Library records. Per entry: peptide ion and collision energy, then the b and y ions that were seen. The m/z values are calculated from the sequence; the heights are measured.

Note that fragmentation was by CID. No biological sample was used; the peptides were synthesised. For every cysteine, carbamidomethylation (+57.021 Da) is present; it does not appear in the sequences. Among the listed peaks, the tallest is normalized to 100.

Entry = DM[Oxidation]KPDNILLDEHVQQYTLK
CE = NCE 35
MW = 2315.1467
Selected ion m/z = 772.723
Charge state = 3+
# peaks
260.197 1 "y(2)"
263.070 2 "b(2)"
361.245 1 "y(3)"
391.165 1 "b(3)"
440.250 1 "y(7)++"
508.780 3 "y(8)++"
524.308 5 "y(4)"
528.773 1 "b(9)++"
573.301 11 "y(9)++"
603.244 1 "b(5)"
630.815 6 "y(10)++"
652.366 3 "y(5)"
687.357 6 "y(11)++"
717.287 1 "b(6)"
719.338 6 "b(12)++"
743.899 5 "y(12)++"
780.425 7 "y(6)"
800.441 2 "y(13)++"
830.371 3 "b(7)"
832.901 3 "b(14)++"
857.462 5 "y(14)++"
879.493 7 "y(7)"
896.930 3 "b(15)++"
943.455 1 "b(8)"
963.502 100 "y(16)++"
978.462 6 "b(16)++"
1016.552 5 "y(8)"
1027.549 17 "y(17)++"
1028.986 7 "b(17)++"
1056.539 2 "b(9)"
1085.528 2 "b(18)++"
1145.595 2 "y(9)"
1171.566 6 "b(10)"
1260.622 3 "y(10)"
1300.609 2 "b(11)"
1373.706 2 "y(11)"
1486.790 1 "y(12)"

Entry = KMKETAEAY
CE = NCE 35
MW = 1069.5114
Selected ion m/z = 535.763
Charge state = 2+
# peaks
182.081 27 "y(1)"
253.118 28 "y(2)"
260.143 7 "b(2)"
345.186 4 "b(6)++"
382.161 2 "y(3)"
388.238 6 "b(3)"
406.195 2 "y(7)++"
409.707 9 "b(7)++"
445.226 100 "b(8)++"
453.198 9 "y(4)"
471.715 2 "y(8)++"
517.280 23 "b(4)"
554.246 2 "y(5)"
618.328 5 "b(5)"
683.288 3 "y(6)"
689.365 18 "b(6)"
811.383 12 "y(7)"
818.408 53 "b(7)"
889.445 32 "b(8)"
942.424 28 "y(8)"

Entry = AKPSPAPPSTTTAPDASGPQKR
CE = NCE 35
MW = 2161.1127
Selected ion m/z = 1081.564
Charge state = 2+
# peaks
481.277 1 "b(5)"
528.325 1 "y(4)"
552.314 4 "b(6)"
585.347 4 "y(5)"
672.379 3 "y(6)"
743.416 60 "y(7)"
757.384 3 "y(15)++"
805.910 81 "y(16)++"
841.429 1 "y(17)++"
858.443 1 "y(8)"
889.955 13 "y(18)++"
933.471 5 "y(19)++"
934.499 3 "b(10)"
955.496 22 "y(9)"
981.998 100 "y(20)++"
1026.533 9 "y(10)"
1035.547 3 "b(11)"
1046.045 3 "y(21)++"
1127.580 8 "y(11)"
1136.595 3 "b(12)"
1207.632 6 "b(13)"
1228.628 7 "y(12)"
1329.676 5 "y(13)"
1416.708 3 "y(14)"
1419.711 34 "b(15)"
1490.749 2 "b(16)"
1513.760 8 "y(15)"
1577.781 1 "b(17)"
1610.813 42 "y(16)"
1681.850 2 "y(17)"
1778.903 7 "y(18)"
1988.008 6 "b(21)"

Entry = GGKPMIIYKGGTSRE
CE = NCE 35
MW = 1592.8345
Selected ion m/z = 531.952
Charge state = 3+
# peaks
243.145 1 "b(3)"
367.693 3 "y(7)++"
430.739 1 "b(8)++"
449.225 4 "y(8)++"
492.241 1 "y(4)"
505.767 2 "y(9)++"
523.297 3 "b(10)++"
549.263 3 "y(5)"
562.309 2 "y(10)++"
584.323 3 "b(6)"
606.284 32 "y(6)"
627.829 1 "y(11)++"
676.356 100 "y(12)++"
697.407 14 "b(7)"
734.379 4 "y(7)"
860.470 8 "b(8)"
897.442 3 "y(8)"
1010.527 1 "y(9)"

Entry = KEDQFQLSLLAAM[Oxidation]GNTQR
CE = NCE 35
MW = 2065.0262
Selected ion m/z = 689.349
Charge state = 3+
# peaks
303.178 15 "y(2)"
361.666 8 "y(6)++"
373.172 2 "b(3)"
388.682 11 "b(6)++"
397.185 15 "y(7)++"
404.225 30 "y(3)"
432.703 15 "y(8)++"
445.224 2 "b(7)++"
488.740 2 "b(8)++"
489.245 17 "y(9)++"
501.230 10 "b(4)"
518.268 21 "y(4)"
545.787 24 "y(10)++"
575.290 92 "y(5)"
589.303 4 "y(11)++"
601.824 67 "b(10)++"
637.343 53 "b(11)++"
645.845 6 "y(12)++"
648.299 14 "b(5)"
672.862 70 "b(12)++"
709.875 3 "y(13)++"
722.325 63 "y(6)"
746.379 100 "b(13)++"
774.890 21 "b(14)++"
776.357 34 "b(6)"
783.409 4 "y(14)++"
793.362 91 "y(7)"
831.911 55 "b(15)++"
847.438 25 "y(15)++"
864.399 68 "y(8)"
882.435 46 "b(16)++"
889.441 13 "b(7)"
904.952 5 "y(16)++"
946.465 37 "b(17)++"
969.473 3 "y(17)++"
976.473 9 "b(8)"
977.483 20 "y(9)"
1089.557 23 "b(9)"
1090.567 15 "y(10)"
1177.599 2 "y(11)"
1202.642 21 "b(10)"
1273.679 13 "b(11)"
1344.716 5 "b(12)"

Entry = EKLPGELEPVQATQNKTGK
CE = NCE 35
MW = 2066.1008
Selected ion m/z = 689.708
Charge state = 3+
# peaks
258.145 4 "b(2)"
274.164 1 "y(5)++"
305.182 2 "y(3)"
371.229 11 "b(3)"
388.717 3 "y(7)++"
424.235 1 "y(8)++"
448.740 1 "b(8)++"
468.282 1 "b(4)"
488.265 6 "y(9)++"
497.266 2 "b(9)++"
525.303 1 "b(5)"
537.799 2 "y(10)++"
547.320 10 "y(5)"
586.325 14 "y(11)++"
610.830 4 "b(11)++"
646.348 10 "b(12)++"
650.846 8 "y(12)++"
654.346 7 "b(6)"
675.378 7 "y(6)"
707.388 4 "y(13)++"
760.901 1 "b(14)++"
767.430 2 "b(7)"
771.910 3 "y(14)++"
776.426 8 "y(7)"
800.420 3 "y(15)++"
847.463 12 "y(8)"
848.947 100 "y(16)++"
881.970 1 "b(16)++"
896.472 9 "b(8)"
905.489 12 "y(17)++"
932.494 8 "b(17)++"
961.005 3 "b(18)++"
975.522 7 "y(9)"
1074.590 3 "y(10)"
1092.594 2 "b(10)"
1171.643 3 "y(11)"

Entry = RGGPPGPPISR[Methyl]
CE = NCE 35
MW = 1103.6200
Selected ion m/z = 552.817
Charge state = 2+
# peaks
189.135 43 "y(1)"
214.130 6 "b(2)"
261.643 5 "b(6)++"
271.151 17 "b(3)"
276.167 12 "y(2)"
292.182 2 "y(5)++"
310.169 18 "b(7)++"
320.692 1 "y(6)++"
358.696 35 "b(8)++"
368.204 8 "b(4)"
369.219 5 "y(7)++"
389.251 4 "y(3)"
415.238 10 "b(9)++"
417.745 24 "y(8)++"
446.256 4 "y(9)++"
458.754 17 "b(10)++"
465.257 6 "b(5)"
474.767 8 "y(10)++"
486.303 12 "y(4)"
522.278 100 "b(6)"
583.356 21 "y(5)"
619.331 15 "b(7)"
640.378 10 "y(6)"
716.384 3 "b(8)"
737.430 19 "y(7)"
829.468 62 "b(9)"
834.483 24 "y(8)"
891.505 23 "y(9)"
916.500 99 "b(10)"
948.526 47 "y(10)"

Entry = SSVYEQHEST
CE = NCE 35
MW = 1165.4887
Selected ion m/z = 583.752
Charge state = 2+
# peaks
175.071 4 "b(2)"
274.140 6 "b(3)"
336.140 1 "y(3)"
437.203 11 "b(4)"
447.185 6 "y(7)++"
473.199 10 "y(4)"
480.707 7 "b(8)++"
496.720 31 "y(8)++"
524.223 37 "b(9)++"
540.236 10 "y(9)++"
566.246 100 "b(5)"
601.258 10 "y(5)"
694.304 4 "b(6)"
730.300 28 "y(6)"
831.363 3 "b(7)"
893.364 49 "y(7)"
960.406 11 "b(8)"
992.432 11 "y(8)"
1047.438 12 "b(9)"

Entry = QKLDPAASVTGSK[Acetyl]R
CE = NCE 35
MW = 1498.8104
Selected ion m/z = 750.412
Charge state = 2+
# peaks
257.161 1 "b(2)"
345.224 1 "y(2)"
370.245 5 "b(3)"
406.219 2 "b(8)++"
424.235 10 "y(8)++"
432.257 7 "y(3)"
455.753 2 "b(9)++"
459.754 2 "y(9)++"
485.272 20 "b(4)"
489.278 7 "y(4)"
506.277 1 "b(10)++"
508.280 5 "y(10)++"
565.794 1 "y(11)++"
590.326 8 "y(5)"
622.336 7 "y(12)++"
653.362 3 "b(6)"
663.357 2 "b(13)++"
686.383 23 "y(13)++"
689.394 5 "y(6)"
724.399 7 "b(7)"
776.426 11 "y(7)"
811.431 2 "b(8)"
847.463 10 "y(8)"
910.499 3 "b(9)"
918.500 2 "y(9)"
1011.547 2 "b(10)"
1015.553 100 "y(10)"
1068.568 3 "b(11)"
1130.580 17 "y(11)"
1243.664 14 "y(12)"

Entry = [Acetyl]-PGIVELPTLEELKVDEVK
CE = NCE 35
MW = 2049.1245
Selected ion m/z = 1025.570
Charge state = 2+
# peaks
310.176 16 "b(3)"
375.224 1 "y(3)"
409.245 20 "b(4)"
490.251 4 "y(4)"
538.287 22 "b(5)"
589.319 5 "y(5)"
601.337 1 "y(10)++"
651.371 7 "b(6)"
700.388 8 "y(12)++"
717.414 4 "y(6)"
756.930 8 "y(13)++"
821.451 5 "y(14)++"
830.498 5 "y(7)"
870.985 13 "y(15)++"
902.983 1 "b(16)++"
927.527 3 "y(16)++"
952.517 3 "b(17)++"
956.038 2 "y(17)++"
959.541 8 "y(8)"
962.556 2 "b(9)"
1088.583 9 "y(9)"
1201.667 4 "y(10)"
1220.641 1 "b(11)"
1302.715 3 "y(11)"
1333.725 2 "b(12)"
1399.768 100 "y(12)"
1512.852 16 "y(13)"
1560.888 6 "b(14)"
1641.895 14 "y(14)"
1675.915 5 "b(15)"
1740.963 10 "y(15)"
1804.958 2 "b(16)"
1904.026 1 "b(17)"

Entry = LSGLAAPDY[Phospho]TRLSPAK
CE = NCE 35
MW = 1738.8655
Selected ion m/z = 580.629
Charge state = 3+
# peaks
201.123 4 "b(2)"
258.145 5 "b(3)"
315.203 1 "y(3)"
371.229 7 "b(4)"
442.266 9 "b(5)"
508.252 3 "y(8)++"
513.303 9 "b(6)"
565.766 3 "y(9)++"
614.292 54 "y(10)++"
649.811 73 "y(11)++"
685.329 100 "y(12)++"
741.871 7 "y(13)++"
761.869 7 "b(14)++"
770.382 44 "y(14)++"
797.387 1 "b(15)++"
813.898 19 "y(15)++"

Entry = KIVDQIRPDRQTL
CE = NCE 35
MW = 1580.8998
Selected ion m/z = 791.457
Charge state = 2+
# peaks
341.255 3 "b(3)"
456.282 14 "b(4)"
475.793 1 "b(8)++"
499.791 4 "y(8)++"
517.309 71 "y(4)"
533.306 3 "b(9)++"
563.820 100 "y(9)++"
611.357 15 "b(10)++"
621.333 6 "y(10)++"
632.336 1 "y(5)"
670.868 6 "y(11)++"
675.386 14 "b(11)++"
697.424 5 "b(6)"
725.910 13 "b(12)++"
727.410 8 "y(12)++"
729.389 30 "y(6)"
853.525 19 "b(7)"
1065.605 96 "b(9)"
1126.633 11 "y(9)"

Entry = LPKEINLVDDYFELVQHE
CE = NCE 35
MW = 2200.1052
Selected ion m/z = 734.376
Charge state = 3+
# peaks
234.644 2 "b(4)++"
285.119 22 "y(2)"
313.169 2 "y(5)++"
339.239 3 "b(3)"
348.208 4 "b(6)++"
377.690 2 "y(6)++"
404.750 8 "b(7)++"
413.178 16 "y(3)"
451.224 10 "y(7)++"
454.284 15 "b(8)++"
468.282 8 "b(4)"
512.246 100 "y(4)"
532.756 7 "y(8)++"
569.311 34 "b(10)++"
581.366 10 "b(5)"
590.269 10 "y(9)++"
625.330 54 "y(5)"
650.843 23 "b(11)++"
695.409 22 "b(6)"
697.317 16 "y(11)++"
724.377 15 "b(12)++"
754.373 55 "y(6)"
788.898 64 "b(13)++"
808.493 23 "b(7)"
810.881 9 "y(13)++"
845.440 81 "b(14)++"
867.423 7 "y(14)++"
894.975 28 "b(15)++"
901.441 68 "y(7)"
907.561 18 "b(8)"
931.944 4 "y(15)++"
959.004 34 "b(16)++"
995.991 8 "y(16)++"
1022.588 11 "b(9)"
1027.533 39 "b(17)++"
1044.518 13 "y(17)++"
1064.505 15 "y(8)"
1137.615 7 "b(10)"
1179.532 9 "y(9)"
1294.559 24 "y(10)"
1300.678 8 "b(11)"
1393.627 2 "y(11)"